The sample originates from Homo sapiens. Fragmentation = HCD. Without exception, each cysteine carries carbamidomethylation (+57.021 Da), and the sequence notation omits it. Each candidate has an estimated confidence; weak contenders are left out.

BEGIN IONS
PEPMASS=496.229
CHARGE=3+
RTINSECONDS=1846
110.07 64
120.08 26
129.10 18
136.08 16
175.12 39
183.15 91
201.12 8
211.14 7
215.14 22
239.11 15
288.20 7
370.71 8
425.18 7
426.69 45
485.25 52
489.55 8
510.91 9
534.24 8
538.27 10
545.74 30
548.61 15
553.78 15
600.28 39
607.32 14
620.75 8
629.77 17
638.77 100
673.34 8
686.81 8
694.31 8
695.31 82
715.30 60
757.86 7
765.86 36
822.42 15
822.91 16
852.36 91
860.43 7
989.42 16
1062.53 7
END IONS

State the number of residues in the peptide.
Residues: 12.

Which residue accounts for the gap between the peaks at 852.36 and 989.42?
Gap 137.06: histidine (H), residue mass 137.06.

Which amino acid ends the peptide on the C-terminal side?
Arginine, written R.

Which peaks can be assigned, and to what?
y1 +R 175.12
y3 +FY 485.25
y4 +D 600.28
y5 +N[+0.9840] 715.30
y6 +H 852.36
y6^2 426.69
y7 +H 989.42
y8^2 +T 545.74
y10^2 +GE 638.77
y11^2 +L 695.31
b2 +PL 211.14
y10-18^2 629.77
a2 183.15
int. TH 239.11
int. GETH 425.18
imm. H 110.07
imm. F 120.08
imm. Y 136.08

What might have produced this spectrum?
PLGETHHN[+0.9840]DFYR
Confidence: 0.99

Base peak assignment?
The peak at m/z 638.77 belongs to y10^2, i.e. the last 10 residues (GETHHNDFYR), charge 2+.

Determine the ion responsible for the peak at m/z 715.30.
mz=715.30; ion=y5; description=the last 5 residues (NDFYR), charge 1+